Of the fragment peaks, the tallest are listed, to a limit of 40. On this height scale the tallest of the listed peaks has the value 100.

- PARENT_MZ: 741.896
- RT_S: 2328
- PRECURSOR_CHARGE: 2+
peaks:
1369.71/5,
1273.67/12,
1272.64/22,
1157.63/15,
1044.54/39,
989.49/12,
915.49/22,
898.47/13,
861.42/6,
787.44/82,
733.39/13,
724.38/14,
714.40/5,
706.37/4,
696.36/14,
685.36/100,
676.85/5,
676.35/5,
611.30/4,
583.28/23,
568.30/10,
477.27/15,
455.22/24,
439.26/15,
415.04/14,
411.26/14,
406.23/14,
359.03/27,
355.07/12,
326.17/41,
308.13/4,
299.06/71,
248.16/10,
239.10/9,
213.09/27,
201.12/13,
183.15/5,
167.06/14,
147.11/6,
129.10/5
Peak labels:
685.36  y13²⁺
787.44  y8
326.17  b3
1044.54  y10
213.09  int. PD
455.22  int. PDIE
583.28  int. PDIEQ
915.49  y9
1157.63  y11
477.27  y5
439.26  b4
411.26  a4
406.23  y4
696.36  b6
733.39  prec-NH3²⁺
898.47  y9-NH3
248.16  y2
568.30  b5
147.11  y1
183.15  a2
676.85  y13-NH3²⁺
676.35  y13-H2O²⁺
129.10  y1-H2O
1369.71  y13
Proposed peptides:
  IPDIEQPNVASATK - 99%
Calculated monoisotopic mass: 1481.7726 Da
Share of listed intensity explained: 68%
Cleavages seen: 9 of 13
Protein: Arrestin domain-containing protein 1 (ARRDC1, Q8N5I2)
Neutral mass: 1481.777 Da
Order not shown by the fragments: P2-D3, P7-V9, S11-A12

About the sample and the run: Species sampled: Homo sapiens. Fragmented using HCD.